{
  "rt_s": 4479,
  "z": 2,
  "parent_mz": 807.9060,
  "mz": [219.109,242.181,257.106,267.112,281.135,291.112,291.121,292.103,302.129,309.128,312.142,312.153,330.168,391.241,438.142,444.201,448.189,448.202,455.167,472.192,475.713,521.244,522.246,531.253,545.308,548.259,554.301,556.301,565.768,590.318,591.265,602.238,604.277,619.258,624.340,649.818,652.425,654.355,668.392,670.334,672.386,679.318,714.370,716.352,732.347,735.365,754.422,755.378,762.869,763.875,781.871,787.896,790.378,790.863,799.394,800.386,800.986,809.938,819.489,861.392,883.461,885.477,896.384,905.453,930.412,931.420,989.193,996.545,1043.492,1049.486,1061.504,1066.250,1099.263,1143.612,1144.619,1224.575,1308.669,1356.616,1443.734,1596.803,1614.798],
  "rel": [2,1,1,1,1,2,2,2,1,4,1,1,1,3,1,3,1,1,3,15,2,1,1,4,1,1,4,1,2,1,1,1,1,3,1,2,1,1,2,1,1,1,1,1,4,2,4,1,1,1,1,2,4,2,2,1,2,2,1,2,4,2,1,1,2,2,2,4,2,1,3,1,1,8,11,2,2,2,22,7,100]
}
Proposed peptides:
  GNHYFLESLYMLK, probability 99%
Mods: none; Chemical formula: C76H111N17O20S; Calculated monoisotopic mass: 1613.7912 Da; Precursor mass error: +3.9 ppm; Cleavages seen: 8 of 12; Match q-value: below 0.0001; Observed mass: 1613.797 Da; Order not shown by the fragments: G1-N2, S8-L9, M11-K13
Assignments: 391.241 = y3; 554.301 = y4; 754.422 = y6; 883.461 = y7; 996.545 = y8; 1143.612 = y9; 1443.734 = y11; 309.128 = b3; 472.192 = b4; 619.258 = b5; 732.347 = b6; 861.392 = b7; 1061.504 = b9; 531.253 = b9(2+); 1224.575 = b10; 291.121 = b3-H2O; 292.103 = b3-NH3; 455.167 = b4-NH3; 602.238 = b5-NH3; 930.412 = b8-H2O; 1043.492 = b9-H2O; 522.246 = b9-H2O(2+); 604.277 = b10-NH3(2+); 281.135 = a3; 444.201 = a4; 591.265 = a5; 799.394 = parent-NH3(2+); 1614.798 = parent; 312.153 = int LES-H2O; 330.168 = int LES

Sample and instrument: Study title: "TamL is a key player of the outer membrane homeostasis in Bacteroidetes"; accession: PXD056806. Taxon: Flavobacterium johnsoniae. The proteins had been digested by trypsin. Analysis was carried out on timsTOF Pro.